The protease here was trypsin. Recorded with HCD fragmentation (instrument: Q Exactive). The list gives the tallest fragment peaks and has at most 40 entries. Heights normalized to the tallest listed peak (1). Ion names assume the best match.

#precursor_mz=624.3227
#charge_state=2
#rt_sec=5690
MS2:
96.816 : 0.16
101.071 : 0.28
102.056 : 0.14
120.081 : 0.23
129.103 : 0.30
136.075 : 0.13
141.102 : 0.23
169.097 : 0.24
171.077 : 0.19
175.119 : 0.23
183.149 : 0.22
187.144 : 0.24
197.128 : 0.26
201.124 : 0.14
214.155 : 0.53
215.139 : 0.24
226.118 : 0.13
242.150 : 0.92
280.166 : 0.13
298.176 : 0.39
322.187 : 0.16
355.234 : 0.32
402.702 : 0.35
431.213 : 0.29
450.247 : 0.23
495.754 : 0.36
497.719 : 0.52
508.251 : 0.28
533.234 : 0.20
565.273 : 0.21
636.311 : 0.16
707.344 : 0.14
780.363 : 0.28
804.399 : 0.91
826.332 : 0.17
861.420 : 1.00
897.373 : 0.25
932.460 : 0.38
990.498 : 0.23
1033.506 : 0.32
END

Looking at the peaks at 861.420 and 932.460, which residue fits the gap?
A residue mass of 71.037, that of alanine (A), matches the observed gap of 71.040.

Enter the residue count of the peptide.
Length: 12 residues.

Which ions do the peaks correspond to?
175.119 [y1], 450.247 [y3], 565.273 [y4], 636.311 [y5], 707.344 [y6], 804.399 [y7], 402.702 [y7++], 861.420 [y8], 431.213 [y8++], 932.460 [y9], 1033.506 [y10], 215.139 [b2], 508.251 [y10-H2O++], 197.128 [b2-H2O], 298.176 [b3-H2O], 187.144 [a2], 141.102 [internal PA-CO], 169.097 [internal PA], 226.118 [internal AGP], 101.071 [Q immonium], 120.081 [F immonium]

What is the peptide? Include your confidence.
1) LTTAGPAADFQR	99%

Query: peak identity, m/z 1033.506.
What appears at m/z 1033.506 is y10, namely the last 10 residues (TAGPAADFQR), charge 1+.

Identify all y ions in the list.
y1, y3, y4, y5, y6, y7, y8, y9 and y10.

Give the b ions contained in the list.
b2.

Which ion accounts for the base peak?
That's y8 at m/z 861.420, in other words the last 8 residues (GPAADFQR), charge 1+.